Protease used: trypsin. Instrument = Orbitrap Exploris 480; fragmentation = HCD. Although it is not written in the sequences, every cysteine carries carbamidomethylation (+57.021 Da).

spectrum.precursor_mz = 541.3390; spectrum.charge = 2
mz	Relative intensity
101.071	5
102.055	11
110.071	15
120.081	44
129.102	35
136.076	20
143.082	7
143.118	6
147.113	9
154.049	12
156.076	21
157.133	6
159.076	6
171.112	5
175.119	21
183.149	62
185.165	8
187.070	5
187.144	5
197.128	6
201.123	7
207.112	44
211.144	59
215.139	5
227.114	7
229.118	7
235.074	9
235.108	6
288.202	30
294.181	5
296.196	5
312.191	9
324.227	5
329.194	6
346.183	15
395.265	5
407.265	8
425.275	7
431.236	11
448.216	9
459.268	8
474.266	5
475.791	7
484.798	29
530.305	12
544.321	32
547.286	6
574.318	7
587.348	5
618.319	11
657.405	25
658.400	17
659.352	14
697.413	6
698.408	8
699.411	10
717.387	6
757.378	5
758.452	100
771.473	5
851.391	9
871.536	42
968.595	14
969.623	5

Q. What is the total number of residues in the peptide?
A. Length: 9 residues.

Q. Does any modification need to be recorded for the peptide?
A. None.

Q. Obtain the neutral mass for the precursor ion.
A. It is 1080.663 Da, since (m/z − 1.00728) × 2 gives that value.

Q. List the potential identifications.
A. LPITILQQR (99%)

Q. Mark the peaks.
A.
175.119 y1 +R
431.236 y3 +QQ
544.321 y4 +L
657.405 y5 +I
758.452 y6 +T
871.536 y7 +I
968.595 y8 +P
484.798 y8^2+
211.144 b2 +LP
324.227 b3 +I
425.275 b4 +T
475.791 y8-18^2+
407.265 b4-18
183.149 a2
187.144 internal IT-28
197.128 internal IT-18
215.139 internal IT
294.181 internal PIT-18
312.191 internal PIT
101.071 immonium Q

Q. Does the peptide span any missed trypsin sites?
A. Zero missed sites.